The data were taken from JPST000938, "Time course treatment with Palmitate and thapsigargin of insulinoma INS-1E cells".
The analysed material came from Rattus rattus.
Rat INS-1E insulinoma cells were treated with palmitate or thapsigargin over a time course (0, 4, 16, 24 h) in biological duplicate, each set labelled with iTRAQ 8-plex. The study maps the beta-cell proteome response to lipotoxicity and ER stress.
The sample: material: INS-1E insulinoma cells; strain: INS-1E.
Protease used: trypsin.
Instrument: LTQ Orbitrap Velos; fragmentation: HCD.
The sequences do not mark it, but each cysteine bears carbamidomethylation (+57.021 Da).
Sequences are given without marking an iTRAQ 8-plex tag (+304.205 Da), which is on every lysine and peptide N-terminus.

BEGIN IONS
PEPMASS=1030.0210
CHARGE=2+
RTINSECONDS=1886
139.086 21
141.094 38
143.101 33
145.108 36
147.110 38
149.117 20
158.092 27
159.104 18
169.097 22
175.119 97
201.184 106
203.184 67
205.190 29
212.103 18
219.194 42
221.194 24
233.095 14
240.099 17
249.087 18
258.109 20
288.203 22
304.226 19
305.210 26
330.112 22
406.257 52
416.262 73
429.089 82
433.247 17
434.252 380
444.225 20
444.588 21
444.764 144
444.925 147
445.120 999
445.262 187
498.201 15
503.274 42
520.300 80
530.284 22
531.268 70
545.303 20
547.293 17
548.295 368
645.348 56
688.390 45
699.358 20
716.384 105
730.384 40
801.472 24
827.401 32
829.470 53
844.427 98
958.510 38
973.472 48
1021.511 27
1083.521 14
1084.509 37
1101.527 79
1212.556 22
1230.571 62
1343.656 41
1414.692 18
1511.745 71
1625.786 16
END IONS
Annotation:
mz,ion
158.092,y1-NH3
169.097,internal PA
175.119,y1
212.103,internal NP
240.099,internal EQ-H2O
258.109,internal EQ
288.203,y2
305.210,whole tag
406.257,a1
416.262,y3
434.252,b1
520.300,a2
530.284,b2-H2O
531.268,b2-NH3
545.303,y4
548.295,b2
645.348,b3
688.390,a4
699.358,b4-NH3
716.384,b4
730.384,y6
801.472,a5
827.401,y7-NH3
829.470,b5
844.427,y7
958.510,b6
973.472,y8
1021.511,p-NH3++
1083.521,y9-H2O
1084.509,y9-NH3
1101.527,y9
1212.556,y10-H2O
1230.571,y10
1343.656,y11
1414.692,y12
1511.745,y13
1625.786,y14
Likeliest peptide: ENPALEQENGQEQLR, probability 0.99
Modified residues: only the fixed ones; Theoretical neutral mass: 2058.0285 Da; Precursor mass error: -0.5 ppm; Intensity explained: 50%; Bond coverage: 13 of 14; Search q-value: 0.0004; Stretches of unproven order: G10-Q11